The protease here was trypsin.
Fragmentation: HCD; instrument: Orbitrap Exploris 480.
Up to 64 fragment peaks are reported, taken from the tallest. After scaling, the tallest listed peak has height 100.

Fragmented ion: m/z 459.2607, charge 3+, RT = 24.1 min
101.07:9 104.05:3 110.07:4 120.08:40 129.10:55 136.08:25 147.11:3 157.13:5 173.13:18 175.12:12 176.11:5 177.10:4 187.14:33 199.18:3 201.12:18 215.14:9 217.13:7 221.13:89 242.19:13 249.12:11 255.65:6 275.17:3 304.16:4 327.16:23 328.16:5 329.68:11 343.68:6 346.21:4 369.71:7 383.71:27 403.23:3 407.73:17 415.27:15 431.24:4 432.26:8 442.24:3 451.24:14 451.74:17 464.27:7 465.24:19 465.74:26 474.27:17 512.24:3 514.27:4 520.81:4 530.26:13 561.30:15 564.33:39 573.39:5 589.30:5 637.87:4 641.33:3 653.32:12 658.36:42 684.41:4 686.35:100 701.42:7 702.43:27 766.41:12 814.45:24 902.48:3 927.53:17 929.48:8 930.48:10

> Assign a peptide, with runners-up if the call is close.
TFSIIKPDAVER
Confidence: confident
Other candidates: none

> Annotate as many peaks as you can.
y1: 175.12
y2: 304.16
y3: 403.23
y4: 474.27
y5: 589.30
y6: 686.35
y6^2: 343.68
y7: 814.45
y7^2: 407.73
y8: 927.53
y8^2: 464.27
y9^2: 520.81
y10^2: 564.33
b2: 249.12
a2: 221.13
SI-CO internal: 173.13
SI internal: 201.12
IK internal: 242.19
PDAVE internal: 512.24
imm F: 120.08
Apparently also in the isolation window: MRLHDLYPFPEERK, charge 4, m/z 458.49; its peaks: y1 147.11, y3 432.26, y4 561.30, b5 653.32, y5 658.36, b6 766.41, b7 929.48